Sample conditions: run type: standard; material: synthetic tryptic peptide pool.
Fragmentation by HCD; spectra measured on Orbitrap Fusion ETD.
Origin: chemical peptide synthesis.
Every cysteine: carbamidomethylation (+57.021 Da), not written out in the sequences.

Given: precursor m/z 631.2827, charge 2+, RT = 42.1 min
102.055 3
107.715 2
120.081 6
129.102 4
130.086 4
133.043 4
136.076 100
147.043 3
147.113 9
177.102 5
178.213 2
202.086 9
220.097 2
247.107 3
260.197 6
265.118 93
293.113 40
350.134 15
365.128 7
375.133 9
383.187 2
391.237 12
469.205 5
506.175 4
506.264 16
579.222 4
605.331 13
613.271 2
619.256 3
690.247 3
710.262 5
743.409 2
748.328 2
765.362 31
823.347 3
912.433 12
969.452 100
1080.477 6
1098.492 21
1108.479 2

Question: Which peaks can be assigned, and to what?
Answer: {"147.11": "y1 +K", "260.20": "y2 +L", "391.24": "y3 +M", "506.26": "y4 +D", "605.33": "y5 +V", "765.36": "y6 +C", "383.19": "y6++", "912.43": "y7 +F", "969.45": "y8 +G", "1098.49": "y9 +E", "293.11": "b2 +YE", "350.13": "b3 +G", "129.10": "y1-H2O", "130.09": "y1-NH3", "748.33": "y6-NH3", "1080.48": "y9-H2O", "265.12": "a2", "365.13": "GFC internal", "375.13": "CVD internal", "506.18": "CVDM internal", "102.06": "imm E", "120.08": "imm F", "133.04": "imm C(cam)", "136.08": "imm Y"}

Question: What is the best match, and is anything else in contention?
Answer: YEGFCVDMLK
ID confidence: high, 99%
Other possibilities: none in contention

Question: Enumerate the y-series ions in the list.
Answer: y1, y2, y3, y4, y5, y6, y7, y8 and y9.

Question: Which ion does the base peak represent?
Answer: Peak at m/z 136.076, assigned imm Y: the immonium ion of tyrosine.

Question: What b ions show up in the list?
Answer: b2 and b3.